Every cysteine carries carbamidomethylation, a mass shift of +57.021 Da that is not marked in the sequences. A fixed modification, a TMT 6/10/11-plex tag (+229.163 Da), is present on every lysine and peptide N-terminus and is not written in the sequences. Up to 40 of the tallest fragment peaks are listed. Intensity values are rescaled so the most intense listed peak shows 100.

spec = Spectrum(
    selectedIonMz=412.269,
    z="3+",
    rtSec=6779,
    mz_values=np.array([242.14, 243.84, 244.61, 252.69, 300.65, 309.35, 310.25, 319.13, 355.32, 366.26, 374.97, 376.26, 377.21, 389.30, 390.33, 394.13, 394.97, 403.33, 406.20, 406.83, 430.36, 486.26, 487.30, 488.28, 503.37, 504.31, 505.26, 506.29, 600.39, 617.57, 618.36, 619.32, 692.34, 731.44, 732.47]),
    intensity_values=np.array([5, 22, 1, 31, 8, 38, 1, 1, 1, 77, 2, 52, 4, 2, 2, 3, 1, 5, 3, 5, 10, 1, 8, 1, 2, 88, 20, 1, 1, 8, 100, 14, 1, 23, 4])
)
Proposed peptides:
1) GFALLQK, high, 85%
2) FLQLGAK, very low, 10%
Another sequence also explains some of the peaks.
PTMs: only the fixed ones | Elemental formula: C53[13C]8H101N11[15N]2O13 | Theoretical neutral mass: 1233.7851 Da | Share of listed intensity explained: 69% | Backbone bonds with an ion: 3 of 6 | Organism: Homo sapiens | Neutral mass: 1233.785 Da
Peak assignments (best match):
| m/z | ion |
|---|---|
| 252.69 | y2^2 |
| 300.65 | b4-H2O^2 |
| 309.35 | y3^2 or b4^2 |
| 376.26 | y1 |
| 377.21 | y1 iso1 |
| 430.36 | b6^2 |
| 504.31 | y2 |
| 617.57 | y3 |
| 618.36 | b4 |
| 619.32 | b4 iso1 |
| 731.44 | b5 |
| 732.47 | b5 iso1 |

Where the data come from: Material from Homo sapiens was analysed. Sample conditions: run type: fraction series; strain: Jurkat; material: cells; health: T-cell acute lymphoblastic leukemia cell line; time: 4 hours; tmt channels: vehicle (DMSO) x3, ALV1 1 µM, ALV2 1 µM; fraction: 4. The proteins were cleaved with trypsin. For these measurements the instrument was Orbitrap Fusion Lumos and fragmentation was done by CID. Fragments were measured at unit resolution, so match them within 0.5 m/z.